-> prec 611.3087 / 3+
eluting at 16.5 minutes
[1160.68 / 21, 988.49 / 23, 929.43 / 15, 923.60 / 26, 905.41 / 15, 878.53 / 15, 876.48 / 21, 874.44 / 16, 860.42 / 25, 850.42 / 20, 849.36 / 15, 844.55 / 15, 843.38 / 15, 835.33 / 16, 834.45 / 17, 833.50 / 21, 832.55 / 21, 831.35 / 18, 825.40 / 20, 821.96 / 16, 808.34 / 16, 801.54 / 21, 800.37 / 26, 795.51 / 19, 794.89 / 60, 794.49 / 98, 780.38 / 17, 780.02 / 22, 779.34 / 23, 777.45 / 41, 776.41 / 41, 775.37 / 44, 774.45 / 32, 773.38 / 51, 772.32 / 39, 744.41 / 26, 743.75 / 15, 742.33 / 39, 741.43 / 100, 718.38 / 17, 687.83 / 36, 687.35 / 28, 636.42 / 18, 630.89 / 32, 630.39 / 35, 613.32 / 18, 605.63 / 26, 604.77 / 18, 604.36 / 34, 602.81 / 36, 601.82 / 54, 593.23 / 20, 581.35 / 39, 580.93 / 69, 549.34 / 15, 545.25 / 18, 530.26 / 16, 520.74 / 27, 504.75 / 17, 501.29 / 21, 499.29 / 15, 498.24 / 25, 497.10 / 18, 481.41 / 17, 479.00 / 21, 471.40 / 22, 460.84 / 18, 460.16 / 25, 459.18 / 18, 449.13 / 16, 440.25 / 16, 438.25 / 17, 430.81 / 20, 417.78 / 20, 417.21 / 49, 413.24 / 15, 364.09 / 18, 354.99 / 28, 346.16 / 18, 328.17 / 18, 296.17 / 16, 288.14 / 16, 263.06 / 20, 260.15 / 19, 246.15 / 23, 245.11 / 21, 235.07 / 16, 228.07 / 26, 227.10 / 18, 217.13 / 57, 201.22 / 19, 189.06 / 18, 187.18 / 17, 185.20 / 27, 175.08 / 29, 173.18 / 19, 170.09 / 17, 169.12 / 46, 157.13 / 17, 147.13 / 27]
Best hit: IMTLNVGPQHPGSGHMR, probability 99%
Modified residues: none
Elemental formula: C77H126N26O22S2
Calculated monoisotopic mass: 1830.8981 Da
Error: +3.3 ppm
Cleavages seen: 8 of 16
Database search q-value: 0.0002
Measured neutral mass: 1830.904 Da
Fragment annotation:
175.08 y1
741.43 y7
878.53 y8
1160.68 y11
580.93 y11++
630.39 y12++
687.35 y13++
794.49 y15++
245.11 b2
346.16 b3
459.18 b4
157.13 y1-H2O
227.10 b2-H2O
328.17 b3-H2O
217.13 a2
605.63 precursor-H2O+++
742.33 y7 M+1

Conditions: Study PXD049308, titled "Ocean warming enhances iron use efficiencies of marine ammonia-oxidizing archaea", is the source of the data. Species of origin: Nitrosopumilus maritimus SCM1. Mid-exponential cells; proteins extracted by modified bead-beating method, trypsin digested; LC-MS/MS on Dionex nanoLC coupled to Thermo Orbitrap Fusion. Sample details: strain: SCM1; material: whole cells; medium: trace metal clean medium with 1 mM ammonia. The protease here was trypsin. Spectra were acquired on Orbitrap Fusion. Fragments were measured at unit resolution, so match them within 0.5 m/z.